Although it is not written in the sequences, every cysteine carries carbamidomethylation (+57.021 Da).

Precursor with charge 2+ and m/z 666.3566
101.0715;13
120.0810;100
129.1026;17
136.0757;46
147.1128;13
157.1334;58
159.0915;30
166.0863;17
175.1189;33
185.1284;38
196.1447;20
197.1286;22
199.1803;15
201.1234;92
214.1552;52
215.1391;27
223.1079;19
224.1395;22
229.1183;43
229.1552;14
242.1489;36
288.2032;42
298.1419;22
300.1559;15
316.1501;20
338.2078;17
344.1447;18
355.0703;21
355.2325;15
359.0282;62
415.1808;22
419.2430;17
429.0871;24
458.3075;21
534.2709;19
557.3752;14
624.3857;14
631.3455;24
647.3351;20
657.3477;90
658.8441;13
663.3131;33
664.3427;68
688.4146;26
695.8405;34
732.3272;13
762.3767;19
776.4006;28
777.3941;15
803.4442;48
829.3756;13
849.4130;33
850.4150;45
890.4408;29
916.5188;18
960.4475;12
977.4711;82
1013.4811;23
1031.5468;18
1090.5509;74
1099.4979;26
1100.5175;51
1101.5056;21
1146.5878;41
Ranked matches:
1) QLLSNLEDIMR 0.99
Mods: none
Elemental formula: C56H98N16O19S
Monoisotopic mass: 1330.6915 Da
Explained intensity: 28%
Cleavages seen: 8 of 10
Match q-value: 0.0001
Precursor neutral mass: 1330.699 Da
Cleavage: one end was not made by the enzyme
Order taken from the database: Q1-L2, I9-M10
Peak annotations:
- a(1), 101.0715
- y(1), 175.1189
- a(2), 214.1552
- b(2)-H2O, 224.1395
- b(2), 242.1489
- b(3)-NH3, 338.2078
- b(3), 355.2325
- y(3), 419.2430
- y(4), 534.2709
- prec-H2O++, 657.3477
- y(5), 663.3131
- y(6), 776.4006
- y(7), 890.4408
- y(8)-NH3, 960.4475
- y(8), 977.4711
- y(9), 1090.5509

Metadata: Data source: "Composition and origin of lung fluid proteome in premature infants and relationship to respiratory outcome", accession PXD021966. The sample is from Homo sapiens. Experimental condition: material: tracheal aspirate; clinical group: intubated premature infant with lung injury. Peptides were produced with trypsin as the protease. Setup: Q Exactive, HCD.